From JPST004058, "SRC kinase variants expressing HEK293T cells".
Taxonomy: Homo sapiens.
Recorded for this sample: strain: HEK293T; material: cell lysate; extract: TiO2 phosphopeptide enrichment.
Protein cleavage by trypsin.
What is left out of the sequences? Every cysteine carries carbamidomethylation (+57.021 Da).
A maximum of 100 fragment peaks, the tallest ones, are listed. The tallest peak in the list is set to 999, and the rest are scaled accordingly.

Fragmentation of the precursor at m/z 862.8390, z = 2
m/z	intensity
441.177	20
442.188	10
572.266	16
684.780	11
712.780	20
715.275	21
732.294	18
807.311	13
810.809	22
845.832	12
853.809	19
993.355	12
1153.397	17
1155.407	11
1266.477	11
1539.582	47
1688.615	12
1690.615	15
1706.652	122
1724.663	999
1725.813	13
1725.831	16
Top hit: NADGTICYDSTHY[+79.9663]K [about even] / NADGTICY[+79.9663]DSTHYK [less likely]
Same sequence; the site is what is uncertain.
Matched peaks (best match): 441.177: b5-H2O, 572.266: b6, 712.780: y11++, 715.275: y5, 732.294: b7, 993.355: y7, 1153.397: y8, 1266.477: y9, 1539.582: y12, 1724.663: prec